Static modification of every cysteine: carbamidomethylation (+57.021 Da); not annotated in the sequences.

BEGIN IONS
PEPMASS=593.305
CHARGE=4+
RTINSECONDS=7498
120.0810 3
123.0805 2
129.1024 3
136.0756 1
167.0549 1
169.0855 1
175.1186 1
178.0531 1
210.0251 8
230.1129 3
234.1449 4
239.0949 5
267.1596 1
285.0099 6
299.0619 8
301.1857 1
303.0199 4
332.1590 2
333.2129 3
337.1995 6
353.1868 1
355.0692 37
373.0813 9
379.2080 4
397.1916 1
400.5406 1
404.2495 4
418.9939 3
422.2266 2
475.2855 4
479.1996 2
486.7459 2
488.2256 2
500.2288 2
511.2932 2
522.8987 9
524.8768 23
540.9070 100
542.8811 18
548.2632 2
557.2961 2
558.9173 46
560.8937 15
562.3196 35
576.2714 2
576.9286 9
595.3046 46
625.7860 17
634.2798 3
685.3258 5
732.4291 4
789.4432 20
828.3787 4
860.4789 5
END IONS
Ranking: {"(ac)-AKEEKNFM(ox)VDFLAGGLSAAVSK": "fairly confident"}
Matched intensity: 22%; Cleavages seen: 10 of 21; Protein match: ADP,ATP carrier protein (ABT, P27080); Position in protein: 2-23; Species: Chlamydomonas reinhardtii; Neutral mass: 2369.191 Da; Residues the ladder does not order: A1-E4, K5-D10, F11-L12, G15-L16, S21-K22
What each peak is:
immonium F: 120.0810
y(1)-H2O: 129.1024
int SAA: 230.1129
y(2): 234.1449
y(3): 333.2129
b(3)-H2O: 353.1868
y(4): 404.2495
y(10)-NH3++: 422.2266
y(5): 475.2855
b(4): 500.2288
y(6): 562.3196
b(10)++: 625.7860
y(8): 732.4291
y(9): 789.4432
y(10): 860.4789

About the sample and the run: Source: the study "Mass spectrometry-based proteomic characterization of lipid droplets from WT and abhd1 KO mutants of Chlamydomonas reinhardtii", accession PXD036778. Species sampled: Chlamydomonas reinhardtii. Sample conditions: material: isolated lipid droplets; treatment: nitrogen starvation; genotype: wild type. Digestion enzyme: trypsin. Data acquired on Q Exactive HF.